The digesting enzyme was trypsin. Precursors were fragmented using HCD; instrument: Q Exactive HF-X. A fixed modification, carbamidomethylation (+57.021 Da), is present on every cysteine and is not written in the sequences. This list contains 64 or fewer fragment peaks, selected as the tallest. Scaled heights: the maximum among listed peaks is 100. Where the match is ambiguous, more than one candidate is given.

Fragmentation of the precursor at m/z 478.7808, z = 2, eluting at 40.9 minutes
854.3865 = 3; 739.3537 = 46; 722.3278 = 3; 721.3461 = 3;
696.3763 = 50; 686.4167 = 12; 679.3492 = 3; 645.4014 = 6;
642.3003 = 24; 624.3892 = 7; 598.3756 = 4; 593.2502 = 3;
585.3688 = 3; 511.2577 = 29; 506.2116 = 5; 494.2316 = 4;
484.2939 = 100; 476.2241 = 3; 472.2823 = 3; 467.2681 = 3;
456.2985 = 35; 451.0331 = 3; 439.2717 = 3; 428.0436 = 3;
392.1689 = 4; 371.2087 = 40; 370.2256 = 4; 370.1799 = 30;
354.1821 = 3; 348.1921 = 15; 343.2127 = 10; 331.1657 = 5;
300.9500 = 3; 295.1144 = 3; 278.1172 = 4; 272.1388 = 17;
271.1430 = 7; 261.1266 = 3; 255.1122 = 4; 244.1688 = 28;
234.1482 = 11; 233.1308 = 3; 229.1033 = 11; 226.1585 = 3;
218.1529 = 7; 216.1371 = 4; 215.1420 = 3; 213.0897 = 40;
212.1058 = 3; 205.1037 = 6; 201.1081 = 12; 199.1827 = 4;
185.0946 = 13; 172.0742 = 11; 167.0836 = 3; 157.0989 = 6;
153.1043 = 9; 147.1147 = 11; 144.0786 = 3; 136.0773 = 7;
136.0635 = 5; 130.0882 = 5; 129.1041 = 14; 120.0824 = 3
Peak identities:
| m/z | ion |
|---|---|
| 129.10 | y1-H2O |
| 130.09 | y1-NH3 |
| 144.08 | a2 |
| 147.11 | y1 |
| 172.07 | b2 |
| 226.16 | y2-H2O |
| 244.17 | y2 |
| 271.14 | b3 |
| 354.18 | b4-H2O |
| 467.27 | b5-H2O |
| 472.28 | y4 |
| 585.37 | y5 |
| 686.42 | y6 |
Candidate sequences:
  NGVTLIDPK (uncertain)
  NGVTLLDPK (outside chance)
Mass alone cannot separate the I and L versions.
Observed mass: 955.547 Da
Probable second peptide in the scan: RDVLPDPMYNSK [z=3] - y2 234.15, b2 272.14, y3 348.19, b3 371.21, b4 484.29, y4 511.26, y5 642.30, b6 696.38, y6 739.35, y7 854.39